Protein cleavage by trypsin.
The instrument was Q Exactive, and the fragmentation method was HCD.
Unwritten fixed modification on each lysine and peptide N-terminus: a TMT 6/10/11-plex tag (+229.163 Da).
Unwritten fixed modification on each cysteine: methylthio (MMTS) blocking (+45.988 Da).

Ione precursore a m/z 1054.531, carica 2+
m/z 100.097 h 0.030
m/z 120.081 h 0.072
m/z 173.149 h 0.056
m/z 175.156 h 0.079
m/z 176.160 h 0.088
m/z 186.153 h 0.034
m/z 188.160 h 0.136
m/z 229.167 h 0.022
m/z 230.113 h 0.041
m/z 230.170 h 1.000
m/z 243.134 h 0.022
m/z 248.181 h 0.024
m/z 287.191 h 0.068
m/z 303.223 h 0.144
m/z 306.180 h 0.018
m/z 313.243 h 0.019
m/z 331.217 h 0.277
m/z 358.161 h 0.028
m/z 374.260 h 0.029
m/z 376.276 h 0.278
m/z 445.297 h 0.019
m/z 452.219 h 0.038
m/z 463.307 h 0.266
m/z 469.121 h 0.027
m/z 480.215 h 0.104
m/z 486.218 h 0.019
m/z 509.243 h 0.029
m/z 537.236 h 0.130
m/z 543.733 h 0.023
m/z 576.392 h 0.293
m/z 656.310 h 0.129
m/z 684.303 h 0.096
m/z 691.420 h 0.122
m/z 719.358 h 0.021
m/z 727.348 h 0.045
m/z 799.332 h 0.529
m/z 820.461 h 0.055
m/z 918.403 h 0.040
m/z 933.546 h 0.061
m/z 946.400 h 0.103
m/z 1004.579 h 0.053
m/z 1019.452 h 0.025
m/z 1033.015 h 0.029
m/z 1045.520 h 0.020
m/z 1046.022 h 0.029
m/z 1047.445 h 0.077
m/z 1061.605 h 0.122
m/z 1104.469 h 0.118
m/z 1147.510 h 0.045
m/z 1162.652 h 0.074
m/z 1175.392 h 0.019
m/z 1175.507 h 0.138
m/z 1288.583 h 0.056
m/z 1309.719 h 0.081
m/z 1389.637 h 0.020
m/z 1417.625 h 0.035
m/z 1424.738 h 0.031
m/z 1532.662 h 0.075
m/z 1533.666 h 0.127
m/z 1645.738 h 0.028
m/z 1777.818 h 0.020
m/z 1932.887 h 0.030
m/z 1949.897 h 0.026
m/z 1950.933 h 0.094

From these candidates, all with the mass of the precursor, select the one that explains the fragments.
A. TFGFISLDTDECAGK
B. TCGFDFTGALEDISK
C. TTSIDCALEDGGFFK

TCGFDFTGALEDISK, listed as B.

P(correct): 99%
Assignments:
m/z 120.081: immonium F
m/z 230.113: internal-TGA
m/z 230.170: intact tag
m/z 243.134: internal-LE
m/z 303.223: a1
m/z 331.217: b1
m/z 358.161: internal-LED
m/z 376.276: y1
m/z 445.297: y2-H2O
m/z 452.219: a2
m/z 463.307: y2
m/z 469.121: internal-CGFD
m/z 480.215: b2
m/z 509.243: a3
m/z 537.236: b3
m/z 576.392: y3
m/z 656.310: a4
m/z 684.303: b4
m/z 691.420: y4
m/z 799.332: b5
m/z 820.461: y5
m/z 918.403: a6
m/z 933.546: y6
m/z 946.400: b6
m/z 1004.579: y7
m/z 1019.452: a7
m/z 1045.520: p-H2O 2+
m/z 1046.022: p-NH3 2+
m/z 1047.445: b7
m/z 1061.605: y8
m/z 1104.469: b8
m/z 1147.510: a9
m/z 1162.652: y9
m/z 1175.507: b9
m/z 1288.583: b10
m/z 1309.719: y10
m/z 1389.637: a11
m/z 1417.625: b11
m/z 1424.738: y11
m/z 1532.662: b12
m/z 1533.666: b12 13C
m/z 1645.738: b13
m/z 1777.818: y14